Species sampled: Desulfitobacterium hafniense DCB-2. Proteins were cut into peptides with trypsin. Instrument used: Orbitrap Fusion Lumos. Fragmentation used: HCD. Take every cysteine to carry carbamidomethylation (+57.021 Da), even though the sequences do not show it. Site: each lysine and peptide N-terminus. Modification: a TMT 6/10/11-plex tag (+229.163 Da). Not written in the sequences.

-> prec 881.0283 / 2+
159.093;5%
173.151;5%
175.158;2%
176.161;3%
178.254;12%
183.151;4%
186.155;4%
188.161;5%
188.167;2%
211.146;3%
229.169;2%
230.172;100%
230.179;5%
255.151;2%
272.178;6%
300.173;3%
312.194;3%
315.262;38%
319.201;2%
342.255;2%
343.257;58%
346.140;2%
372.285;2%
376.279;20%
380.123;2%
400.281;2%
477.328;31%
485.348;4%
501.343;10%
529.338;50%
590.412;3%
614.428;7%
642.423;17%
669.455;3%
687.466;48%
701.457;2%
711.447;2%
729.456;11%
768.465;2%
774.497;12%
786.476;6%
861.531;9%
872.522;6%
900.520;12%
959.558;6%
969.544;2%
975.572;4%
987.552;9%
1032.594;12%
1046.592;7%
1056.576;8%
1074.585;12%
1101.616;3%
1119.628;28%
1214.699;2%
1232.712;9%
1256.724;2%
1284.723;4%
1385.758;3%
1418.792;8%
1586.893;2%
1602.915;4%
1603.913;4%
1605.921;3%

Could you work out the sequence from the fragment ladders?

Neutral mass 1760.042 Da (precursor m/z 881.0283, 2+).

Starting from water plus a proton (19.018), the y series reads from the C-terminus:
y1 376.279: +357.261 = K(+229.16)
y2 477.328: +101.049 = T
y3 590.412: +113.084 = L/I
y4 687.466: +97.054 = P
y5 774.497: +87.031 = S
y6 861.531: +87.034 = S
y7 975.572: +114.041 = N
y8 1032.594: +57.022 = G
y9 1119.628: +87.034 = S
y10 1232.712: +113.084 = L/I
y11 1418.792: +186.080 = W
Beyond the last y ion, up to the whole peptide (MH+): 342.26 = L/I with the terminal +229.16

b fragments, read from the N-terminus, starting with one proton (1.007):
b1 343.257: +342.250 = L/I with the terminal +229.16
b2 529.338: +186.081 = W
b3 642.423: +113.085 = L/I
b4 729.456: +87.033 = S
b5 786.476: +57.020 = G
b6 900.520: +114.044 = N
b7 987.552: +87.032 = S
b8 1074.585: +87.033 = S
b10 1284.723: +210.138 = a gap that fits L/I + P (order open)
The whole peptide (MH+ - H2O) lies 458.32 above the last b ion, matching a gap that fits K(+229.16) + T (order open)

The sequence assigned to this spectrum is IWISGNSSPITK, and its computed mass is 1760.024 Da. The mass differences alone cannot distinguish L from I.

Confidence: 99%
Explained peaks: 159.093 = imm W, 183.151 = int. PI-CO, 211.146 = int. PI, 230.172 = tag ion, 272.178 = int. WI-CO, 300.173 = int. WI, 312.194 = int. PIT, 315.262 = a1, 343.257 = b1, 346.140 = int. SGNS, 376.279 = y1, 477.328 = y2, 501.343 = a2, 529.338 = b2, 590.412 = y3, 614.428 = a3, 642.423 = b3, 669.455 = y4-H2O, 687.466 = y4, 701.457 = a4, 711.447 = b4-H2O, 729.456 = b4, 768.465 = b5-H2O, 774.497 = y5, 786.476 = b5, 861.531 = y6, 872.522 = a6, 900.520 = b6, 959.558 = a7, 969.544 = b7-H2O, 975.572 = y7, 987.552 = b7, 1032.594 = y8, 1046.592 = a8, 1056.576 = b8-H2O, 1074.585 = b8, 1101.616 = y9-H2O, 1119.628 = y9, 1214.699 = y10-H2O, 1232.712 = y10, 1256.724 = a10, 1284.723 = b10, 1418.792 = y11